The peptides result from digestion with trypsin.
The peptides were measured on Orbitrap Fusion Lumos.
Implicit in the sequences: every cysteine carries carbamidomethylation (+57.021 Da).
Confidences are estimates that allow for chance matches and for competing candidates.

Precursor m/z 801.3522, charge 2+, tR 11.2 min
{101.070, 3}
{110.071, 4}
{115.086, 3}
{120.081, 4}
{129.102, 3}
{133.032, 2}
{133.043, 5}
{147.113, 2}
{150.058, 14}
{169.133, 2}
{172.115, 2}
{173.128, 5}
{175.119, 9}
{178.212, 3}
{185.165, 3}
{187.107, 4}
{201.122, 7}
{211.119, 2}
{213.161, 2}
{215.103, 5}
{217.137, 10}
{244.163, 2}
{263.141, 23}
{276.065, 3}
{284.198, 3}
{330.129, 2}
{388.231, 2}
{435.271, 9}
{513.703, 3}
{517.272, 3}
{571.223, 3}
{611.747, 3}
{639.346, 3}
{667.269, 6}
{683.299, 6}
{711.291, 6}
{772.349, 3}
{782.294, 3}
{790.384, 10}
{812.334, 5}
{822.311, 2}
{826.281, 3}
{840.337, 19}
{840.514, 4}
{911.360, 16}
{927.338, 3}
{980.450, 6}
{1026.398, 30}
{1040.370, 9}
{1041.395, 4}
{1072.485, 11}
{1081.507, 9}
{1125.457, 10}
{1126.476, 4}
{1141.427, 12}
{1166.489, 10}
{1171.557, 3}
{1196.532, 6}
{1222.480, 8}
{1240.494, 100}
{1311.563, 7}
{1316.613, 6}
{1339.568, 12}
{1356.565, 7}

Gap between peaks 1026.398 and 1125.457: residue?
The gap comes to 99.059. The residue that fits is valine (V), residue mass 99.068.

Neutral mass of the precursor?
In daltons, 1600.690, from (m/z − 1.00728) × 2.

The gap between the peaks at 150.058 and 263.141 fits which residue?
Gap of 113.083 observed, consistent with residue mass 113.084 for leucine or isoleucine (L/I).

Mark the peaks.
b(11)+: 1240.49
b(9)+: 1026.40
y(2)+: 263.14
b(7)+: 840.34
b(8)+: 911.36
y(1)+: 150.06
b(12)+: 1339.57
b(10)+: 1125.46
b(11)-H2O+: 1222.48
b(2)+: 201.12
a(12)+: 1311.56
b(6)+: 711.29
a(6)+: 683.30
a(2)+: 173.13
internal DV: 215.10
internal DV-CO: 187.11
imm H: 110.07
b(9)++: 513.70
internal VL-CO: 185.17
b(11)-H2O++: 611.75
internal VL: 213.16
internal DVD: 330.13

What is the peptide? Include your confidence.
VTEEDHEADVDVLM
Assignment confidence: 99%
Alternatives: none